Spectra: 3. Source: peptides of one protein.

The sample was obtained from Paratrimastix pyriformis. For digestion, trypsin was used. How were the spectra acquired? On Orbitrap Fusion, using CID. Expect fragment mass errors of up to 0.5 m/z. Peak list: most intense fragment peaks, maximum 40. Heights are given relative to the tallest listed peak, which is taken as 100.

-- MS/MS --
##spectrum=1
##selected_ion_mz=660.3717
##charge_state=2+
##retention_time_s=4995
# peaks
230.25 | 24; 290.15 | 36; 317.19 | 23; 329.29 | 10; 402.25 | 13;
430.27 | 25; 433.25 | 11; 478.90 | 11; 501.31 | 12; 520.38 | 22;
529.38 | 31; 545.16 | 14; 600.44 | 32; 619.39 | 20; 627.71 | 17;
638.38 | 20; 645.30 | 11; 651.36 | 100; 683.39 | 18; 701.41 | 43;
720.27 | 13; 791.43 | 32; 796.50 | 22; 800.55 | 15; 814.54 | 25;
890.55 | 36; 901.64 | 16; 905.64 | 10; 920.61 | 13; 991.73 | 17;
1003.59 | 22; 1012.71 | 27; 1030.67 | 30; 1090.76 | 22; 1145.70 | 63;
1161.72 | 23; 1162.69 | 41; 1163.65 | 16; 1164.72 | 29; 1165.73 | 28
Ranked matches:
1. [+229.1629]-SIVATISEDR [high]
Matched peaks: 290.15 = y2, 317.19 = b1, 402.25 = a2 or y3-NH3, 430.27 = b2, 501.31 = a3, 529.38 = b3, 600.44 = b4, 619.39 = y5, 651.36 = precursor-H2O++, 683.39 = b5-H2O, 701.41 = b5, 720.27 = y6, 791.43 = y7, 796.50 = b6-H2O, 814.54 = b6, 890.55 = y8, 901.64 = b7, 1003.59 = y9, 1012.71 = b8-H2O, 1030.67 = b8, 1145.70 = b9

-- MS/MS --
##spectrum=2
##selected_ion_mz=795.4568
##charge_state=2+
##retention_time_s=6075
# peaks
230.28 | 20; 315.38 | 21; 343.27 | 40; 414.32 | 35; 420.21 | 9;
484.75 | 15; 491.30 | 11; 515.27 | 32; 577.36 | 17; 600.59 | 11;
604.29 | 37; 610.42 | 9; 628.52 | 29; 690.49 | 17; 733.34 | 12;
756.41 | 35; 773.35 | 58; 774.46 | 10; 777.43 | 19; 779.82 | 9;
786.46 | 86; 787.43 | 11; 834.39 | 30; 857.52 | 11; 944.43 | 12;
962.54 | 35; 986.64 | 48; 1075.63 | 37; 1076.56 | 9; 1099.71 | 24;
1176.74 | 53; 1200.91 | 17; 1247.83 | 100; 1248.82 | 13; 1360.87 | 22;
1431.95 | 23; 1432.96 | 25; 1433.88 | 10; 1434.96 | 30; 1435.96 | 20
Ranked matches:
1. [+229.1629]-IATLQTEITSAGR [high]
Matched peaks: 315.38 = a1, 343.27 = b1, 414.32 = b2, 491.30 = y5, 515.27 = b3, 600.59 = a4, 604.29 = y6, 610.42 = b4-H2O, 628.52 = b4, 733.34 = y7, 756.41 = b5, 786.46 = precursor-H2O++, 834.39 = y8, 857.52 = b6, 944.43 = y9-H2O, 962.54 = y9, 986.64 = b7, 1075.63 = y10, 1076.56 = y10 13C, 1099.71 = b8, 1176.74 = y11, 1200.91 = b9, 1247.83 = y12, 1248.82 = y12 13C

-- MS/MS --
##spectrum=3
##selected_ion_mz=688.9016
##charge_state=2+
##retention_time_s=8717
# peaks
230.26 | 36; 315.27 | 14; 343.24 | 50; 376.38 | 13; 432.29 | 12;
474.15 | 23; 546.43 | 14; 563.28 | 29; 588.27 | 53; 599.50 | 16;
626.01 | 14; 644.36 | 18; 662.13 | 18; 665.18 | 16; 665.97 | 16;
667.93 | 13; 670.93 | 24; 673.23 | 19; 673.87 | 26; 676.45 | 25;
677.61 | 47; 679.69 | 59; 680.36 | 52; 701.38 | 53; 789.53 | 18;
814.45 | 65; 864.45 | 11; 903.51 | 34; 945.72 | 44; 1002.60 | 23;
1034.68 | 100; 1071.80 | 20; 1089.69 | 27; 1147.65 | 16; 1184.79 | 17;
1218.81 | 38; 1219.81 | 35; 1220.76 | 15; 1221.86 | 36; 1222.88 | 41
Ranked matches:
1. [+229.1629]-LMNILMGSLR [high]
Matched peaks: 315.27 = a1, 343.24 = b1, 432.29 = y4, 474.15 = b2, 563.28 = y5, 588.27 = b3, 676.45 = y6, 679.69 = precursor-H2O++, 701.38 = b4, 789.53 = y7, 814.45 = b5, 903.51 = y8, 945.72 = b6, 1002.60 = b7, 1034.68 = y9, 1089.69 = b8, 1184.79 = b9-H2O

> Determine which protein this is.
Cilia- and flagella-associated protein 57 (PAPYR_6134, A0ABQ8UFZ9).

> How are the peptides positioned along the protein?
SIVATISEDR (24-33), LMNILMGSLR (77-86), IATLQTEITSAGR (671-683).

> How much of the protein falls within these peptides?
The coverage comes to 33 of 1096 residues, or 3%.